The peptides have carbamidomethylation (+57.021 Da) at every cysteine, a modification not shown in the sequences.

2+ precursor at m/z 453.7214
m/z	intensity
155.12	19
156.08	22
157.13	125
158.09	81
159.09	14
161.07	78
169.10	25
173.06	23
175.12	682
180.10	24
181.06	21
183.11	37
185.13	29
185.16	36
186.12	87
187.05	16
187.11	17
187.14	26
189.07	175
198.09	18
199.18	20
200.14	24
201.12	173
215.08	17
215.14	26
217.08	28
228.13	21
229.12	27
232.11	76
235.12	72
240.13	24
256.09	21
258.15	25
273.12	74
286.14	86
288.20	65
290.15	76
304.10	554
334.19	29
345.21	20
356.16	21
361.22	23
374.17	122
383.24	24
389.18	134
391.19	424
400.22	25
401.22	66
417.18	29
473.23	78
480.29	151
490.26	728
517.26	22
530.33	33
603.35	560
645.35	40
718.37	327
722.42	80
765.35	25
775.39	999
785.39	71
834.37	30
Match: MGDIVTDR
ID confidence: 0.99
Error: +0.6 ppm
Share of listed intensity explained: 78%
Bonds covered: 7 of 7
Source protein: DNA topoisomerase 1 (topA, Q9HZJ5)
Protein positions: 527-534
Organism: Pseudomonas aeruginosa
Neutral mass: 905.428 Da
Fragment annotation: y1 +R 175.12 | y2 +D 290.15 | y3 +T 391.19 | y4 +V 490.26 | y5 +I 603.35 | y6 +D 718.37 | y7 +G 775.39 | b2 +MG 189.07 | b3 +D 304.10 | b4 +I 417.18 | y1-NH3 158.09 | y2-NH3 273.12 | y3-NH3 374.17 | y4-NH3 473.23 | a2 161.07 | a4 389.18 | internal GD 173.06 | internal VT-H2O 183.11 | internal VT 201.12 | internal TD 217.08 | internal DI 229.12 | internal GDI 286.14

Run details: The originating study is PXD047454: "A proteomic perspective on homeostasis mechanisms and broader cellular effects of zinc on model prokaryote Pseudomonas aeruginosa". Sample species: Pseudomonas aeruginosa PAO1. Experimental condition: material: cells; medium: M9 minimal medium; time: 16 h (mid-log phase). The digestion used trypsin. Acquisition instrument: Q Exactive.